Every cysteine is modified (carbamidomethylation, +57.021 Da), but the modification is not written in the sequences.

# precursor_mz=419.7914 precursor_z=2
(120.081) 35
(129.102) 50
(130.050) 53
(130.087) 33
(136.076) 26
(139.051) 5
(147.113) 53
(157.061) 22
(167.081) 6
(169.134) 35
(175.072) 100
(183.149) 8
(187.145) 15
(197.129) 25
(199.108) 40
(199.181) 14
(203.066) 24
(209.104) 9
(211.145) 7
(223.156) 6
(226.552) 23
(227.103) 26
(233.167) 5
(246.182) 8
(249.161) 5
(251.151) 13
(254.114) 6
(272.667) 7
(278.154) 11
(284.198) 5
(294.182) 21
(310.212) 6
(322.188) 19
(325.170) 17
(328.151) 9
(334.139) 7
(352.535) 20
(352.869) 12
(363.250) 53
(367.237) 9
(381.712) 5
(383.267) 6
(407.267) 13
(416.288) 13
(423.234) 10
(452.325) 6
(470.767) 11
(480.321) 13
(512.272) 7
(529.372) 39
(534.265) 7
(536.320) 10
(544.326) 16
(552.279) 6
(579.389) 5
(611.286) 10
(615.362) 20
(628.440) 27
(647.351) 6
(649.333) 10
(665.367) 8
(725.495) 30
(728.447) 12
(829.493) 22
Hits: {"IPVIGLVK": 0.99}
Chemical formula: C41H75N9O9
Calculated monoisotopic mass: 837.5688 Da
Share of listed intensity explained: 32%
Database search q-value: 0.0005
Protein: N-acylglucosamine-6-phosphate 2-epimerase (Ferpe_1014, H9UC80)
Taxon: Fervidobacterium pennivorans
Precursor neutral mass: 837.568 Da
Assigned peaks: 129.102 [y1-18] | 130.087 [y1-17] | 147.113 [y1] | 183.149 [a2] | 211.145 [b2] | 246.182 [y2] | 284.198 [internal-IGL] | 310.212 [b3] | 363.250 [y7^2] | 367.237 [internal-PVIG] | 383.267 [internal-VIGL] | 416.288 [y4] | 452.325 [a5] | 480.321 [b5] | 529.372 [y5] | 579.389 [internal-PVIGLV] | 628.440 [y6] | 725.495 [y7]

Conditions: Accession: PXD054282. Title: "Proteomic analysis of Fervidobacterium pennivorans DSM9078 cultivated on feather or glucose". This sample is of Fervidobacterium pennivorans DSM 9078 origin. Sample details: strain: DSM 9078; genome: CP003260. The proteins had been digested by trypsin. The instrument used was Orbitrap Exploris 480.